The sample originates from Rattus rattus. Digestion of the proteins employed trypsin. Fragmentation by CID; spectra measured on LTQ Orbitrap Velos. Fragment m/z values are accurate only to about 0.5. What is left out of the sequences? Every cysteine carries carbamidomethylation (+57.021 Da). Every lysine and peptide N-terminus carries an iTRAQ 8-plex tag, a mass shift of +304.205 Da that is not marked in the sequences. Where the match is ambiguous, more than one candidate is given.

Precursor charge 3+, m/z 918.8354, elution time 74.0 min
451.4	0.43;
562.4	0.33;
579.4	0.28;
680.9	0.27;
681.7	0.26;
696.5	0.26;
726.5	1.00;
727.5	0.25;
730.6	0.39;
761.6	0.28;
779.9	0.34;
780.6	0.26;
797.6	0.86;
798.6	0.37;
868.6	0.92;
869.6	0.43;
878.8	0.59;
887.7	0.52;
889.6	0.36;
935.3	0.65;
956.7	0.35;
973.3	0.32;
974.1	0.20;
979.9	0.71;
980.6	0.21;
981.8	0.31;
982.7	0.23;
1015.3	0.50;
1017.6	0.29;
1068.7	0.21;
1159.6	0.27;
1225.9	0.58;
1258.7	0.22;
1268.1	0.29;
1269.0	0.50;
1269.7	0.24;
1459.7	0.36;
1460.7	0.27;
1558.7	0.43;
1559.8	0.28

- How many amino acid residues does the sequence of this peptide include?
  Residues: 19.

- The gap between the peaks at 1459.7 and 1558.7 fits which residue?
  Observed difference: 99.0. Matching residue: valine (V). Residue mass: 99.1.

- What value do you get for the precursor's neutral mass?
  2753.484 Da, from (m/z − 1.00728) × 3.

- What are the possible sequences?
  VEDIQQNNDVVQSLAAFQK
How sure: confident

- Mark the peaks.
  451.4: y1, 562.4: y2-NH3, 579.4: y2, 680.9: b9^2, 726.5: y3, 727.5: y3+i, 730.6: b10^2, 761.6: b4, 779.9: b11^2, 797.6: y4, 798.6: y4+i, 868.6: y5, 878.8: b13-H2O^2, 887.7: b13^2, 889.6: b5, 935.3: b14-H2O^2, 979.9: b15^2, 981.8: y6, 982.7: y6+i, 1015.3: b16^2, 1017.6: b6, 1068.7: y7, 1459.7: b10, 1460.7: b10+i, 1558.7: b11, 1559.8: b11+i

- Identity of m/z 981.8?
  For m/z 981.8, the assignment is y6: the last 6 residues (LAAFQK), charge 1+.